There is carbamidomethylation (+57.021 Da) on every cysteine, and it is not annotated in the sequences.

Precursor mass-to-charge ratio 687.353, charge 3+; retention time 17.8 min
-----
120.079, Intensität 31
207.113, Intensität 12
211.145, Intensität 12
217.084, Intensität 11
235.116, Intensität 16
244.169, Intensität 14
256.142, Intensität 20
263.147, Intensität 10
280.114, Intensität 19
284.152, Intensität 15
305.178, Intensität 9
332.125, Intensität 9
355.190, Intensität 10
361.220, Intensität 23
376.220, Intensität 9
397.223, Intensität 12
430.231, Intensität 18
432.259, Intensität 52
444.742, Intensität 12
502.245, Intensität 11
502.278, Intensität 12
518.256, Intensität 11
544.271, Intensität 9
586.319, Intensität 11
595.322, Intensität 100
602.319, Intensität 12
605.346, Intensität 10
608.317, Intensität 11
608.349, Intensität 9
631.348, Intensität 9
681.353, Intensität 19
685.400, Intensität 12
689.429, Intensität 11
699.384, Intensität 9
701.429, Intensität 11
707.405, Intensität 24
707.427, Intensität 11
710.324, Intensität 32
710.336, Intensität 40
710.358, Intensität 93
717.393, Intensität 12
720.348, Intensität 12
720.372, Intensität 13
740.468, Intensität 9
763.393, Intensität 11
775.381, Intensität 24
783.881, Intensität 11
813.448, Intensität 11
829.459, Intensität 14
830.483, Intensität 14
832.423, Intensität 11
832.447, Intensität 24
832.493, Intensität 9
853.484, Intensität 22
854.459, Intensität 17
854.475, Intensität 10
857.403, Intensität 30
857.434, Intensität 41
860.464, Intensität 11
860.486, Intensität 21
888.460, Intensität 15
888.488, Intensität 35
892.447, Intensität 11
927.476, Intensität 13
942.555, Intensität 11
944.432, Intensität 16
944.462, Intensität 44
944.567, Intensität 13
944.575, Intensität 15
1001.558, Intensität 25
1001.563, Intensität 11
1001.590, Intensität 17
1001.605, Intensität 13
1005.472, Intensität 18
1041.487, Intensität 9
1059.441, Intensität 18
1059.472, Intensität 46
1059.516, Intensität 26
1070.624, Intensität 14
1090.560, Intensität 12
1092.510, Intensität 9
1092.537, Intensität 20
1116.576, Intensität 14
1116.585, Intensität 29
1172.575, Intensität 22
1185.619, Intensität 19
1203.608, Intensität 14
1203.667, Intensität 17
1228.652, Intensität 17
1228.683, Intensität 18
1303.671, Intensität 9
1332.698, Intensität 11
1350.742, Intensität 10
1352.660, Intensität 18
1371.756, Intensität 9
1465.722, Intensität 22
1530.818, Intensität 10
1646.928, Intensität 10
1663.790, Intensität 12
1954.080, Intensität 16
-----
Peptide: LPWPHSGLLDSFDYASVR (high)
Mods: none; Chemical formula: C96H138N24O27; Calculated mass: 2059.0163 Da; Explained intensity: 37%; Source protein: Cytochrome c domain-containing protein (A0A0K0ELK1); Protein positions: 45-62; Protein's organism: Strongyloides stercoralis; Residues whose order the peaks leave open: L1-P2, S6-G7, S16-R18
Peak labels: 120.079 F immonium; 211.145 b2; 361.220 y3; 397.223 b3; 432.259 y4; 444.742 b8^2; 595.322 y5; 602.319 b11^2; 605.346 PHSGLL internal; 631.348 b5; 681.353 parent-H2O^3; 710.336 y6; 775.381 b7; 783.881 y14^2; 832.423 y15^2; 857.403 y7; 888.460 b8; 944.462 y8; 1001.558 b9; 1059.472 y9; 1116.585 b10; 1172.575 y10; 1185.619 b11-H2O; 1203.608 b11; 1332.698 b12-H2O; 1465.722 b13; 1663.790 y15

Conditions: Organism of origin: Strongyloides stercoralis. Experimental condition: material: infective third-stage larvae (iL3); time: 3 days agar plate culture; extract: RapiGest SF in TEAB lysate, tryptic digest. Peptides were generated by digestion with trypsin. Acquisition instrument: TripleTOF 5600.